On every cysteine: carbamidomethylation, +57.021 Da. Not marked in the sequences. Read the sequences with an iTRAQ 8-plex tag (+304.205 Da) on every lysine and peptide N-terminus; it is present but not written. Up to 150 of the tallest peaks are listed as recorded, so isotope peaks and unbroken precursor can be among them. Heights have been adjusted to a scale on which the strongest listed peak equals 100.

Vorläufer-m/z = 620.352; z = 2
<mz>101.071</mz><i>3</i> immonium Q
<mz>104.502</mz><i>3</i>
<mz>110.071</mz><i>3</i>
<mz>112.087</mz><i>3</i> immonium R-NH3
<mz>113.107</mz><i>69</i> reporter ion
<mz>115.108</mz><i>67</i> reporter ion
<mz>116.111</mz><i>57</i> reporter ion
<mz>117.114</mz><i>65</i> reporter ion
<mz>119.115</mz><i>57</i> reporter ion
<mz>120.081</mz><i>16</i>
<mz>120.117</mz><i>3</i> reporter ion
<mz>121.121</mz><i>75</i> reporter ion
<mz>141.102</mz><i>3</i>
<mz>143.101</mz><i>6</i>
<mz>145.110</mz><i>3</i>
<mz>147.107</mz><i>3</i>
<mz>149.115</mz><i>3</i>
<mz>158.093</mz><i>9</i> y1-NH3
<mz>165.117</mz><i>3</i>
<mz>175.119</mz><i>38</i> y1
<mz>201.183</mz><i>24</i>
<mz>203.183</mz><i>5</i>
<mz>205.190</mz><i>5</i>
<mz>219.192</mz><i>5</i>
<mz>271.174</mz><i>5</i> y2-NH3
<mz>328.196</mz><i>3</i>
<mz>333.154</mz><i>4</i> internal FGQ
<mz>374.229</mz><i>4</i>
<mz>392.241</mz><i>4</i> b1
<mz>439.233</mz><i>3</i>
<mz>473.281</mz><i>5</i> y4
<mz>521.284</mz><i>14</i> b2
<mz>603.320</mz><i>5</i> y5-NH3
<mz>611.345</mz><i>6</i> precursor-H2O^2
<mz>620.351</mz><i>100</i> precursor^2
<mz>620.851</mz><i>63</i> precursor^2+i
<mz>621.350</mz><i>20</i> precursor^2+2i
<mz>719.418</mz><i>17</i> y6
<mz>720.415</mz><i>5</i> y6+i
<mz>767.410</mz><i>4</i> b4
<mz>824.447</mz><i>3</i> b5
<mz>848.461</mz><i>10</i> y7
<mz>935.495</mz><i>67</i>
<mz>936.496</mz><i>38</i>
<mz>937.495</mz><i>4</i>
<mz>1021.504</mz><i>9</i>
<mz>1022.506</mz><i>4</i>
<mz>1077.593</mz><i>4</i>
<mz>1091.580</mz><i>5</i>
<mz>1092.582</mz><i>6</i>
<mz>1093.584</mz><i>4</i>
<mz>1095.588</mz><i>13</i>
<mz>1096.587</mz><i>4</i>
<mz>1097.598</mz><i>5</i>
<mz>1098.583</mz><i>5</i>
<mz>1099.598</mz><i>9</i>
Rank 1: SEVFGQLR, strong, 95%
Molecular formula: C48[13C]7H90N15[15N]O16 | Monoisotopic mass: 1238.6926 Da | Matched intensity: 73% | Bonds covered: 5 of 7 | From protein: Glucose-6-phosphate 1-dehydrogenase (G6PD, A0A140ZY63) | Precursor neutral mass: 1238.689 Da | Residues the ladder does not order: V3-F4, Q6-L7

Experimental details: Enzymatic digestion was performed using trypsin. Mass spectrometer: Q Exactive.